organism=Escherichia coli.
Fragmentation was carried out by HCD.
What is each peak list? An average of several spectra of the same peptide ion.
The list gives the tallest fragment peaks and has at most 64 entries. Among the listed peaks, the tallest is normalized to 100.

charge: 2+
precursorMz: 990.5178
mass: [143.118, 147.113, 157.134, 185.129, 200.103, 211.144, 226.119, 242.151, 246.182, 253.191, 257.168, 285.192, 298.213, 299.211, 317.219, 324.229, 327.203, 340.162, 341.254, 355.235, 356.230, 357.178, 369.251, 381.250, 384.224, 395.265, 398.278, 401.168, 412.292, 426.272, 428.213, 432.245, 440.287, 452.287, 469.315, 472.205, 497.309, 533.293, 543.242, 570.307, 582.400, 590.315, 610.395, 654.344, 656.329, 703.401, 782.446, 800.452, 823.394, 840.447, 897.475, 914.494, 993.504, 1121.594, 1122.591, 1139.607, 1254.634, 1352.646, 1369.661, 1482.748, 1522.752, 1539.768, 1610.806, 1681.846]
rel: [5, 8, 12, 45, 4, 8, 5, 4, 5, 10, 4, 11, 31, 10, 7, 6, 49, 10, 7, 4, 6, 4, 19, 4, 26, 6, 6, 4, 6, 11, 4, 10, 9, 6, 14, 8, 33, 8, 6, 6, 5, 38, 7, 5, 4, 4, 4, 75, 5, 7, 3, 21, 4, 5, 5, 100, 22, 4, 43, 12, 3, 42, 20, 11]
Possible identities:
1. IAIAAGIDDPQN(deam)PIGTDAVK (prob. 0.80)
2. IAIAAGIDDPQ(deam)NPIGTDAVK (prob. 0.20)
The peaks do not settle the modification site.
Protein: PEP-dependent dihydroxyacetone kinase, phosphoryl donor subunit DhaM (dhaM, P37349)
Location: 32-51
Marked peaks under the best match: 147.11 [y1], 157.13 [a2], 185.13 [b2], 200.10 [int AAG], 242.15 [int AGI], 246.18 [y2], 298.21 [b3], 299.21 [y3-H2O], 317.22 [y3], 327.20 [int AIAA], 341.25 [a4], 357.18 [int AGID], 369.25 [b4], 401.17 [int GIDD], 412.29 [a5], 432.25 [y4], 440.29 [b5], 469.32 [a6], 497.31 [b6], 533.29 [y5], 582.40 [a7], 590.32 [y6], 610.40 [b7], 703.40 [y7], 782.45 [y8-H2O], 800.45 [y8], 840.45 [b9], 897.48 [y9-H2O], 1352.65 [y13-H2O], 1522.75 [y15-H2O]